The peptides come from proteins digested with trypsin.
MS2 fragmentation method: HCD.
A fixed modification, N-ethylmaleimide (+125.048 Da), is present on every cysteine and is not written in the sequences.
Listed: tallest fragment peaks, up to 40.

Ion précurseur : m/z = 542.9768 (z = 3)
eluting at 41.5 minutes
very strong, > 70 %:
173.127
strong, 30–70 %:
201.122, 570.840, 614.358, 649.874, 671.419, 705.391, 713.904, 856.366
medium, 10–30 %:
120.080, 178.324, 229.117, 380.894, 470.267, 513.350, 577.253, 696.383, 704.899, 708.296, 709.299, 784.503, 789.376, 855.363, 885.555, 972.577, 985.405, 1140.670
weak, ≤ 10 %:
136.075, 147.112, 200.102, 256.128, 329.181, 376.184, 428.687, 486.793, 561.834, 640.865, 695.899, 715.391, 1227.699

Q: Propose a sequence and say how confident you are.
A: SLQASPASTIGTPIRK
Estimated confidence: confident, 99%

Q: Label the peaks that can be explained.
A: a2 (173.127), y11^2 (570.840), y13^2 (649.874), y12^2 (614.358), y14^2 (713.904), y6 (671.419), b2 (201.122), y14-NH3^2 (705.391), y11 (1140.670), y4 (513.350), y9 (972.577), y7 (784.503), y14-H2O^2 (704.899), y8 (885.555), y13-H2O^2 (640.865), int QA (200.102), y12 (1227.699), b3 (329.181), y9^2 (486.793), y11-H2O^2 (561.834), int ASP (256.128), y1 (147.112)